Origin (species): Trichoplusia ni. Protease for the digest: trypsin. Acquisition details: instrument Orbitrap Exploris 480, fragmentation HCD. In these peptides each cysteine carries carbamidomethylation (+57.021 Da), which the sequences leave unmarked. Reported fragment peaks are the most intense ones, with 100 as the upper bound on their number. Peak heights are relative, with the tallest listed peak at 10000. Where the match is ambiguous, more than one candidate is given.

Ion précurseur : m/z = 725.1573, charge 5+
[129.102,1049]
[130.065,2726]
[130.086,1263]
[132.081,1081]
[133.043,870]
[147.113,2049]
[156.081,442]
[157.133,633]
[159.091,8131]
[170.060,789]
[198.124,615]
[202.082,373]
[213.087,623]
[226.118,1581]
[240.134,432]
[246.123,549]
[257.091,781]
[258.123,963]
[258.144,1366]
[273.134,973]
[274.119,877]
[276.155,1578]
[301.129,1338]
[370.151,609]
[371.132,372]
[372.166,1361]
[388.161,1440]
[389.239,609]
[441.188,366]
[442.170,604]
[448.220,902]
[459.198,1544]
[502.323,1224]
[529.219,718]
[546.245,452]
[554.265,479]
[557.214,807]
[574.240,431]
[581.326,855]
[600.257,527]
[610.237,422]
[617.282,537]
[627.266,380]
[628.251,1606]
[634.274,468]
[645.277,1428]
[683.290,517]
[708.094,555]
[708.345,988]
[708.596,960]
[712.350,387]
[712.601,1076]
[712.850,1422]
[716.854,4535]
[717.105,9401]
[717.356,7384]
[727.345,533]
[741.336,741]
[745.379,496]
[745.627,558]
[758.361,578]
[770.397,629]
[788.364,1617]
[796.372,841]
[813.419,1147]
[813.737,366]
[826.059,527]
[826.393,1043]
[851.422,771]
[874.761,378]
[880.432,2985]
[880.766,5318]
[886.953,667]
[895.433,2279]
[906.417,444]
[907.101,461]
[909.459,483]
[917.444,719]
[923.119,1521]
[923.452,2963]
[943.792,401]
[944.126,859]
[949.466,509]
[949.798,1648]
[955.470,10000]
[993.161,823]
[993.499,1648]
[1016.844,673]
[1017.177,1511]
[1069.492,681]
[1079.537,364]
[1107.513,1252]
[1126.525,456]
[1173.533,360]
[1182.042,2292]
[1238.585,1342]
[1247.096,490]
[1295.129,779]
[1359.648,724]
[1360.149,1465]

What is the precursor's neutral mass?
A neutral mass of 3620.750 Da follows from (m/z − 1.00728) × 5.

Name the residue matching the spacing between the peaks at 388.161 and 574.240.
Peak-to-peak difference 186.079; matches tryptophan (W), residue mass 186.079.

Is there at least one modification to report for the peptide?
Negative.

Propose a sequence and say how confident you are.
{"WSNWAIPQSNEGRHWFSYVDRSVTTDLLEK": 0.99}

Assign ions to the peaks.
- y24+++, 955.470
- imm. W, 159.091
- y22+++ iso1, 880.766
- y22+++, 880.432
- y23+++ iso1, 923.452
- y1, 147.113
- y25+++ iso1, 993.499
- b5-NH3, 628.251
- y2, 276.155
- SNWA internal, 459.198
- y23+++, 923.119
- y26+++ iso1, 1017.177
- b3, 388.161
- b5, 645.277
- y2-H2O, 258.144
- NWA internal, 372.166
- y1-NH3, 130.086
- y4, 502.323
- y14++, 813.419
- y1-H2O, 129.102
- b2, 274.119
- y10++, 581.326
- y25+++, 993.161
- b4-NH3, 557.214
- y21+++, 851.422
- b6-NH3, 741.336
- y26+++, 1016.844
- y15++, 886.953
- y19+++, 770.397
- y3, 389.239
- b3-H2O, 370.151
- b6, 758.361
- a2, 246.123
- b15+++, 617.282
- a4, 546.245
- b4, 574.240
- b5-H2O, 627.266
- b3-NH3, 371.132

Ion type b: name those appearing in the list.
b2, b3, b4, b5, b6 and b15.

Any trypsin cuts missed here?
Yes, 2: after R13 and R21.

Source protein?
Cyclin-T-like (LOC113504303, A0A7E5WQB7), residues 203 to 232.